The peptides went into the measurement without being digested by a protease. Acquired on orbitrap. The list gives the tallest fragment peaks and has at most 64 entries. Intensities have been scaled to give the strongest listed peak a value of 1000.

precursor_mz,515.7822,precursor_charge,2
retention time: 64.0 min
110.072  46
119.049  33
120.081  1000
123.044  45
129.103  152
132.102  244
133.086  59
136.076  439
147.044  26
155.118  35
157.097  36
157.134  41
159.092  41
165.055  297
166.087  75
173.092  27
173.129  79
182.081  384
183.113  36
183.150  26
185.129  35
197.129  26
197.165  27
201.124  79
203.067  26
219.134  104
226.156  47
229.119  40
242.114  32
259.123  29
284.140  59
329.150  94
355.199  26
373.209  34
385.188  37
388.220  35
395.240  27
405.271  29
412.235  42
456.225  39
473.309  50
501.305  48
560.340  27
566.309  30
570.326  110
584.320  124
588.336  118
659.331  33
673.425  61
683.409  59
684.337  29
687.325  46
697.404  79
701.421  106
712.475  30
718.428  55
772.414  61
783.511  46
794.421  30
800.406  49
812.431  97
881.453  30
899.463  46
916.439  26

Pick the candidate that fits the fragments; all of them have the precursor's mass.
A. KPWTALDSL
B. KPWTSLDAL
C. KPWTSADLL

Selected: A, KPWTALDSL. Matches among the b and y ions: 8 for A, 4 for B and 4 for C.

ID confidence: firm, 99%
Peak labels:
- y1, 132.10
- Imm-W, 159.09
- y2-H2O, 201.12
- y2, 219.13
- b2, 226.16
- b3, 412.24
- b5-H2O, 566.31
- b5, 584.32
- b6, 697.40
- b7-H2O, 794.42
- b7, 812.43
- b8-H2O, 881.45
- b8, 899.46
Probable second peptide in the scan: KSTAISLFY (2+), giving y1 182.08, y2 329.15, b4 388.22, b5 501.31, b6 588.34, b7 701.42